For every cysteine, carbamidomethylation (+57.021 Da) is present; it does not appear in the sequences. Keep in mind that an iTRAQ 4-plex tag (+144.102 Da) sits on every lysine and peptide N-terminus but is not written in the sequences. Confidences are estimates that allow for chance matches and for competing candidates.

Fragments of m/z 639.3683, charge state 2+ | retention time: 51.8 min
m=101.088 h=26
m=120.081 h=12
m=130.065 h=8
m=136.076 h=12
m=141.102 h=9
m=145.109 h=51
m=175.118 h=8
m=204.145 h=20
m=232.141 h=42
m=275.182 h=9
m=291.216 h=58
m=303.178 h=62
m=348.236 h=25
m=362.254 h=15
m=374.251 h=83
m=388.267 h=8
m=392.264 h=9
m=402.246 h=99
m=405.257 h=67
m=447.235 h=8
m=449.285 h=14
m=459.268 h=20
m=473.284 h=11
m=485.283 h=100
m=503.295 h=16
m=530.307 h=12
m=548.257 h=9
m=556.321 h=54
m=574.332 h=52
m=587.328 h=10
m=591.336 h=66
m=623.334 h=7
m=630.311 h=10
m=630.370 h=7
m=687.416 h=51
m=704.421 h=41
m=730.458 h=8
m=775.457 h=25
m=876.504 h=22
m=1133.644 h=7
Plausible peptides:
1. TPTFLALSQR, probability 98%
Modifications: only the fixed ones; Calculated mass: 1276.7261 Da; Precursor error: -3.2 ppm; Matched intensity: 48%; Cleavages seen: 5 of 9; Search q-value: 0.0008; Protein match: NACHT and WD repeat domain-containing protein 2 (NWD2, Q9ULI1); Protein positions: 1618-1627; Protein's organism: Homo sapiens; Measured neutral mass: 1276.722 Da; Residues whose order the peaks leave open: T1-F4, L7-S8
Assignments:
Imm-F	120.08
intact tag	145.11
y1	175.12
y2	303.18
y8-H2O(2+)	459.27
y4-H2O	485.28
y4	503.30
y5-H2O	556.32
y5	574.33
b4	591.34
precursor-H2O(2+)	630.37
y6	687.42
b5	704.42
b6	775.46

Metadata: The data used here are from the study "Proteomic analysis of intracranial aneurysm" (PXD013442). Sample organism: Homo sapiens. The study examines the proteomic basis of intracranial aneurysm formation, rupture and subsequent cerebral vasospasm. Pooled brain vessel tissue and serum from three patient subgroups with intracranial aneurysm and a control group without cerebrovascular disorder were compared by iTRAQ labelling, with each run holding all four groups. Sample conditions: material: brain vessel tissue; groups in itraq mix: control and three intracranial aneurysm subgroups (pooled). The peptides come from proteins digested with trypsin. Instrument = LTQ Orbitrap; fragmentation = HCD.